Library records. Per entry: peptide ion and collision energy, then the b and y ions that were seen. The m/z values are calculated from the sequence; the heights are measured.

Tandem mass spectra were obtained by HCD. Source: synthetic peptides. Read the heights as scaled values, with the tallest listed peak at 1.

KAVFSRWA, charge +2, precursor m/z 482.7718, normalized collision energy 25
	200.139/0.201 <b2>
	276.134/0.041 <y2>
	299.208/0.129 <b3>
	432.235/0.027 <y3>
	438.248/0.056 <b7^2>
	446.276/0.068 <b4>
	519.267/0.212 <y4>
	666.336/0.605 <y5>
	689.409/0.028 <b6>
	765.404/0.884 <y6>
	836.441/1.000 <y7>

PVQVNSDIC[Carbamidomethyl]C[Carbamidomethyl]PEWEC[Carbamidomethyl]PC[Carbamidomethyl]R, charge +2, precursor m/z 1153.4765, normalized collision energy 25
	325.187/0.698 <b3>
	424.255/0.270 <b4>
	432.202/0.230 <y3>
	592.233/0.188 <y4>
	721.276/0.164 <y5>
	740.357/0.225 <b7>
	853.441/0.178 <b8>
	907.355/0.237 <y6>
	1013.472/0.174 <b9>
	1133.450/1.000 <y8>
	1453.512/0.570 <y10>
	1566.596/0.227 <y11>
	1768.655/0.178 <y13>
	1882.698/0.583 <y14>

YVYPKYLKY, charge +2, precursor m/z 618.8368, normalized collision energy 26
	182.081/0.142 <y1>
	263.139/0.936 <b2>
	310.176/0.148 <y2>
	357.713/0.021 <y5^2>
	406.239/0.123 <y6^2>
	423.260/0.021 <y3>
	426.202/0.146 <b3>
	487.771/0.761 <y7^2>
	528.300/0.083 <b8^2>
	537.305/0.134 <y8^2>
	586.324/0.064 <y4>
	651.350/0.026 <b5>
	714.419/0.067 <y5>
	811.471/0.985 <y6>
	814.413/0.055 <b6>
	927.497/0.203 <b7>
	974.535/1.000 <y7>
	1055.592/0.083 <b8>
	1073.603/0.111 <y8>

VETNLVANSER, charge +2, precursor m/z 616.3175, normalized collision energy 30
	175.119/0.074 <y1>
	229.118/0.456 <b2>
	304.162/0.023 <y2>
	330.166/0.087 <b3>
	338.175/0.006 <y6^2>
	391.194/0.079 <y3>
	394.717/0.013 <y7^2>
	444.209/0.070 <b4>
	502.262/0.027 <y9^2>
	505.237/0.195 <y4>
	557.293/0.155 <b5>
	576.274/0.952 <y5>
	656.361/0.035 <b6>
	675.342/1.000 <y6>
	788.426/0.306 <y7>
	902.469/0.258 <y8>
	1003.517/0.572 <y9>
	1132.559/0.061 <y10>

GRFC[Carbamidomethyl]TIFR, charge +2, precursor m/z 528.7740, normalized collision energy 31
	175.119/1.000 <y1>
	214.130/0.212 <b2>
	311.642/0.024 <b5^2>
	322.187/0.227 <y2>
	361.198/0.126 <b3>
	368.184/0.027 <b6^2>
	422.213/0.072 <y6^2>
	435.271/0.171 <y3>
	500.263/0.096 <y7^2>
	521.229/0.069 <b4>
	536.319/0.435 <y4>
	622.277/0.199 <b5>
	696.350/0.418 <y5>
	735.361/0.481 <b6>
	843.418/0.633 <y6>
	882.429/0.482 <b7>

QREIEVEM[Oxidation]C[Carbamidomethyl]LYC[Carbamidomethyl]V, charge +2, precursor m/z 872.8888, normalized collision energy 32
	118.086/0.015 <y1>
	278.117/1.000 <y2>
	285.167/0.027 <b2>
	414.210/0.072 <b3>
	441.180/0.222 <y3>
	442.727/0.030 <b7^2>
	516.245/0.242 <b8^2>
	527.294/0.164 <b4>
	596.260/0.161 <b9^2>
	656.336/0.323 <b5>
	755.405/0.367 <b6>
	884.447/0.379 <b7>
	1031.483/0.212 <b8>
	1191.513/0.175 <b9>
	1304.597/0.247 <b10>
	1467.661/0.184 <b11>

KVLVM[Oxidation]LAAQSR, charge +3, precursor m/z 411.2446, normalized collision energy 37
	175.119/0.219 <y1>
	228.171/0.025 <b2>
	262.151/0.126 <y2>
	294.183/0.096 <b5^2>
	341.255/0.094 <b3>
	386.243/0.010 <b7^2>
	390.210/0.194 <y3>
	440.323/0.674 <b4>
	461.247/1.000 <y4>
	532.284/0.569 <y5>
	587.359/0.184 <b5>
	645.368/0.243 <y6>
	700.443/0.056 <b6>

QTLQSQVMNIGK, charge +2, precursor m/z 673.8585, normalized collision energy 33
	147.113/0.478 <y1>
	204.134/1.000 <y2>
	230.114/0.459 <b2>
	317.218/0.366 <y3>
	343.198/0.291 <b3>
	431.261/0.424 <y4>
	471.256/0.049 <b4>
	502.763/0.040 <y9^2>
	558.288/0.045 <b5>
	562.302/0.585 <y5>
	661.370/0.351 <y6>
	789.429/0.208 <y7>
	876.461/0.819 <y8>
	1004.519/0.261 <y9>
	1117.603/0.298 <y10>
	1200.604/0.026 <b11>
	1218.651/0.081 <y11>

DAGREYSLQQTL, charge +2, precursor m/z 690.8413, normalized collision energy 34
	132.102/0.315 <y1>
	187.071/0.072 <b2>
	233.150/0.607 <y2>
	244.093/0.026 <b3>
	361.208/0.086 <y3>
	390.170/0.071 <b7^2>
	400.194/0.127 <b4>
	446.712/0.103 <b8^2>
	489.267/0.016 <y4>
	510.741/0.074 <b9^2>
	529.237/0.138 <b5>
	574.770/0.080 <b10^2>
	625.294/0.050 <b11^2>
	692.300/0.310 <b6>
	779.332/0.674 <b7>
	892.416/0.937 <b8>
	1020.474/1.000 <b9>
	1148.533/0.300 <b10>
	1194.611/0.012 <y10>
	1249.581/0.020 <b11>

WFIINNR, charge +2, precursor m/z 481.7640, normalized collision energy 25
	175.119/0.013 <y1>
	289.162/0.017 <y2>
	315.190/0.011 <y5^2>
	334.155/0.318 <b2>
	388.724/0.003 <y6^2>
	403.205/0.120 <y3>
	447.239/0.056 <b3>
	516.289/0.440 <y4>
	560.323/0.003 <b4>
	629.373/1.000 <y5>
	776.441/0.383 <y6>

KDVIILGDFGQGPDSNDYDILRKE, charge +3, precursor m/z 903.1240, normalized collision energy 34
	148.060/0.071 <y1>
	244.129/0.792 <b2>
	276.155/0.244 <y2>
	329.716/0.093 <y5^2>
	343.198/0.708 <b3>
	432.257/0.568 <y3>
	456.282/0.971 <b4>
	468.761/0.176 <y7^2>
	526.275/0.042 <y8^2>
	545.341/0.629 <y4>
	569.366/0.858 <b5>
	583.296/0.040 <y9^2>
	626.812/0.192 <y10^2>
	658.425/1.000 <y5>
	682.450/0.414 <b6>
	684.326/0.064 <y11^2>
	732.852/0.319 <y12^2>
	739.471/0.086 <b7>
	761.363/0.502 <y13^2>
	773.452/0.528 <y6>
	825.392/0.043 <y14^2>
	853.903/0.205 <y15^2>
	927.437/0.225 <y16^2>
	936.515/0.675 <y7>
	984.950/0.069 <y17^2>
	1001.567/0.125 <b9>
	1013.461/0.237 <y18^2>
	1051.542/0.343 <y8>
	1058.588/0.050 <b10>
	1070.003/0.237 <y19^2>
	1126.545/0.150 <y20^2>
	1165.585/0.248 <y9>
	1183.087/0.052 <y21^2>
	1186.647/0.076 <b11>
	1243.668/0.065 <b12>
	1252.617/0.346 <y10>
	1367.644/0.110 <y11>
	1464.697/0.131 <y12>
	1521.718/0.151 <y13>

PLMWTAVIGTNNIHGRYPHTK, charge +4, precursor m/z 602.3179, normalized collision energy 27
	147.113/0.049 <y1>
	211.144/0.068 <b2>
	342.185/0.050 <b3>
	479.916/0.023 <y12^3>
	482.272/0.024 <y4>
	498.262/0.035 <y8^2>
	498.924/0.041 <y13^3>
	528.264/0.030 <b4>
	536.618/0.146 <y14^3>
	569.641/0.048 <y15^3>
	593.320/0.058 <y16^3>
	611.826/0.027 <y10^2>
	629.312/0.072 <b5>
	645.336/0.031 <y5>
	668.847/0.058 <y11^2>
	700.349/0.382 <b6>
	719.371/0.163 <y12^2>
	720.370/0.058 <b19^3>
	747.882/1.000 <y13^2>
	799.417/0.240 <b7>
	804.424/0.573 <y14^2>
	853.958/0.150 <y15^2>
	889.476/0.031 <y16^2>
	940.000/0.041 <y17^2>